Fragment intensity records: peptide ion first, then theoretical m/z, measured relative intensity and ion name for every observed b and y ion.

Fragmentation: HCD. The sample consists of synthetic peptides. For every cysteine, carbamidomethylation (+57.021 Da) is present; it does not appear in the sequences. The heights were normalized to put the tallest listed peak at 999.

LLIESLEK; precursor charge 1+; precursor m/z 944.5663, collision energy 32
469.302	529	b4
476.271	999	y4
556.334	935	b5
605.314	828	y5
669.418	474	b6
718.398	628	y6
798.461	793	b7

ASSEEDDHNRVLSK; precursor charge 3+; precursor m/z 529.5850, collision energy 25
147.113	9	y1
159.076	128	b2
234.145	13	y2
347.229	4	y3
358.724	3	y6++
375.151	4	b4
427.254	30	y7++
484.767	29	y8++
542.281	50	y9++
606.802	147	y10++
671.323	174	y11++
677.305	4	b12++
714.839	999	y12++
716.441	3	y6
720.821	13	b13++
758.355	358	y13++
853.500	13	y7

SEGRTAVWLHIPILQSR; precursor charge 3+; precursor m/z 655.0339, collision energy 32
175.119	17	y1
217.082	4	b2
252.150	4	y4++
262.151	4	y2
357.219	40	y6++
390.210	4	y3
413.761	3	y7++
444.222	36	b8++
482.290	12	y8++
500.764	45	b9++
503.294	29	y4
569.294	430	b10++
602.289	5	b6
616.378	19	y5
625.836	90	b11++
701.358	55	b7
713.430	999	y6
767.449	4	y13++
826.515	121	y7
887.437	113	b8
963.573	55	y8
1000.521	418	b9
1137.580	31	b10
1250.664	12	b11

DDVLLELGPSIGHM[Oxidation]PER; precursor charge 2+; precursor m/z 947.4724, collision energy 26
175.119	78	y1
231.061	28	b2
330.130	451	b3
401.214	289	y3
443.214	560	b4
520.253	41	y9++
548.250	112	y4
548.764	72	y10++
556.298	338	b5
605.306	120	y11++
669.827	139	y12++
685.340	684	b6
726.369	190	y13++
742.330	347	y6
782.911	163	y14++
798.424	216	b7
832.445	170	y15++
855.446	248	b8
889.959	94	y16++
942.446	26	y8
1039.499	696	y9
1096.520	999	y10
1152.615	21	b11
1209.604	407	y11
1338.647	238	y12
1346.695	51	b13
1451.731	100	y13
1493.730	70	b14

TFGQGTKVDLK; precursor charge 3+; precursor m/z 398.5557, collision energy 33
147.113	799	y1
249.123	78	b2
260.197	999	y2
306.145	13	b3
375.224	157	y3
380.732	53	y7++
444.761	12	y8++
473.272	224	y9++
474.292	164	y4
546.806	50	y10++
602.387	75	y5
703.435	53	y6
760.456	372	y7
888.515	13	y8
945.536	53	y9

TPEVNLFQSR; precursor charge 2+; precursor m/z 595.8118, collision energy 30
175.119	286	y1
199.108	419	b2
262.151	110	y2
328.150	426	b3
390.210	146	y3
427.219	202	b4
537.278	455	y4
545.288	999	y9++
650.362	244	y5
654.346	82	b6
764.405	746	y6
801.414	151	b7
863.473	395	y7
992.516	299	y8

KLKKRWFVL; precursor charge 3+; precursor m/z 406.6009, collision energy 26
132.102	579	y1
231.170	49	y2
242.186	35	b2
488.808	53	y7++
494.316	219	b7++
543.850	999	b8++
545.350	170	y8++
720.419	17	y5
848.514	22	y6

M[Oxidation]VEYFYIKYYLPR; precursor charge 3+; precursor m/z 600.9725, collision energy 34
175.119	179	y1
247.111	174	b2
272.172	212	y2
356.195	28	y5++
376.154	97	b3
385.256	181	y3
420.242	193	y6++
476.784	54	y7++
539.217	36	b4
548.319	466	y4
558.316	154	y8++
631.850	208	y9++
686.285	32	b5
708.831	19	b10++
711.382	999	y5
713.382	172	y10++
777.903	255	y11++
827.437	87	y12++
839.477	620	y6
952.561	253	y7
1115.625	156	y8
1262.693	59	y9

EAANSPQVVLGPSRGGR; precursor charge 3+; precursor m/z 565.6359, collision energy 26
175.119	6	y1
201.087	75	b2
232.140	1	y2
266.651	1	y5++
272.124	22	b3
289.162	2	y3
315.178	13	y6++
343.688	84	y7++
386.167	10	b4
400.230	83	y8++
449.764	145	y9++
473.199	20	b5
499.299	97	y10++
563.328	75	y11++
570.252	1	b6
611.854	999	y12++
629.348	3	y6
655.370	417	y13++
686.369	6	y7
703.873	59	b14++
712.392	262	y14++
747.910	260	y15++
783.429	19	y16++
797.379	1	b8
799.453	3	y8
898.522	1	y9

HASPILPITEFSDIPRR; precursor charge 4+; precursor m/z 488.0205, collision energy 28
175.119	57	y1
209.103	110	b2
271.182	128	y4++
296.135	118	b3
310.182	17	b6++
358.708	26	b7++
393.188	55	b4
428.273	31	y3
444.242	319	y11+++
445.746	70	y7++
481.937	17	y12+++
506.272	563	b5
510.267	59	y8++
541.357	174	y4
560.791	591	y9++
617.333	207	y10++
619.356	264	b6
656.384	6	y5
665.859	999	y11++
722.401	40	y12++
743.416	8	y6
890.484	7	y7

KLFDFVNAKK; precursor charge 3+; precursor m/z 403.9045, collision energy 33
147.113	708	y1
230.648	29	y4++
242.186	118	b2
275.208	454	y2
346.245	379	y3
389.255	234	b3
411.229	26	y7++
460.288	999	y4
484.764	34	y8++
504.282	653	b4
541.306	32	y9++
559.356	244	y5
651.350	457	b5
706.425	164	y6
750.419	40	b6
821.452	230	y7
968.520	72	y8